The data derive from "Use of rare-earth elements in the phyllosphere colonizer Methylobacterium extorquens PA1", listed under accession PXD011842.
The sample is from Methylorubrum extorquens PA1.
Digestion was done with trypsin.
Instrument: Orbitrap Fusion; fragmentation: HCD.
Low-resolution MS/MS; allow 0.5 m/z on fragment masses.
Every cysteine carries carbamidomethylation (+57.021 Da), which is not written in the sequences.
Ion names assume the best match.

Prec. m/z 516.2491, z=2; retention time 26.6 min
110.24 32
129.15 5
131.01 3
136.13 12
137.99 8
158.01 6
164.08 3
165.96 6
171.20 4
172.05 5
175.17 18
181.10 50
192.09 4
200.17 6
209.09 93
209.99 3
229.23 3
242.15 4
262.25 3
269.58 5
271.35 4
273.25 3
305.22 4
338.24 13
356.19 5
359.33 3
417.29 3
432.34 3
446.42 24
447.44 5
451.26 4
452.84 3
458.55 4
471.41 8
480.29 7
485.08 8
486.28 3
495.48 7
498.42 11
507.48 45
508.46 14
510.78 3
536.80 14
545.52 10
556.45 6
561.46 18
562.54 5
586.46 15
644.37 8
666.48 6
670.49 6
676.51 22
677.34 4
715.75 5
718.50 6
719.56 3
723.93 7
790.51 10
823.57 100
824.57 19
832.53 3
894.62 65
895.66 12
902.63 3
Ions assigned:
  175.17 y1
  181.10 a2
  209.09 b2
  229.23 y2-17
  338.24 b3-18
  359.33 y3
  446.42 y4
  447.44 y4 13C
  471.41 b4
  507.48 parent-18(2+)
  561.46 y5
  562.54 y5 13C
  586.46 b5
  676.51 y6
  677.34 y6 13C
  823.57 y7
  824.57 y7 13C
  894.62 y8
  895.66 y8 13C
Rank 1: HAFDDSLAR
ID confidence: 0.99
Formula: C44H66N14O15; Calculated monoisotopic mass: 1030.4832 Da; Precursor mass error: +0.4 ppm; Share of listed intensity explained: 65%; Bond coverage: 7 of 8; Residues whose order the peaks leave open: L7-A8